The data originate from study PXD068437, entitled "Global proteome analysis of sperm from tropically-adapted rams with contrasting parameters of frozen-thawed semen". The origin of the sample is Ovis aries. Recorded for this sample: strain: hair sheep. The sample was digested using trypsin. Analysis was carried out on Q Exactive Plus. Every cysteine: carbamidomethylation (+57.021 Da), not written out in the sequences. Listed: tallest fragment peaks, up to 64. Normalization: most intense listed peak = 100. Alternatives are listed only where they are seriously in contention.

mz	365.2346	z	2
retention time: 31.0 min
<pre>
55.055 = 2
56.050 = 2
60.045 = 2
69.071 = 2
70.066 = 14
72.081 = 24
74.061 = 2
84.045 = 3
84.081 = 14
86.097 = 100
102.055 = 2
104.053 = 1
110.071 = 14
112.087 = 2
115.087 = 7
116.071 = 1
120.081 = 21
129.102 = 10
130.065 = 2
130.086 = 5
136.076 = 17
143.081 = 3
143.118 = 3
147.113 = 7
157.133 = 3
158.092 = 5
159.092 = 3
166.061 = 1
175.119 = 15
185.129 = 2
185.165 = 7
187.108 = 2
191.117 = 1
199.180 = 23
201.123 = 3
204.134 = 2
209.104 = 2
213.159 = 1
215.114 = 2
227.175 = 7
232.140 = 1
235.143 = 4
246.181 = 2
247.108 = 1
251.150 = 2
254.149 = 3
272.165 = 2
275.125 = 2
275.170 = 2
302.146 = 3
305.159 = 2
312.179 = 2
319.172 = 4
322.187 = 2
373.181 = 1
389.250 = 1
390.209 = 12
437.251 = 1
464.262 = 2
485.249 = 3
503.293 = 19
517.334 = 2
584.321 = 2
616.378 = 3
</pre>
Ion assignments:
imm(L/I) 86.10
a2 199.18
y5 503.29
y1 175.12
y4 390.21
b2 227.18
y1-17 158.09
y3 319.17
y6 616.38
y3-17 302.15
int LA-28 157.13
imm(R-17) 112.09
int LA 185.13
imm(S) 60.05
y2-17 215.11
y2 232.14
y4-17 373.18
Potential peptides:
1. LLLASGR	almost certain
PTMs: none
Chemical formula: C32H60N10O9
Theoretical neutral mass: 728.4545 Da
Error: +0.2 ppm
Intensity explained: 49%
Bond coverage: 6 of 6
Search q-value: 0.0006
Neutral mass: 728.455 Da
Residues whose order the peaks leave open: none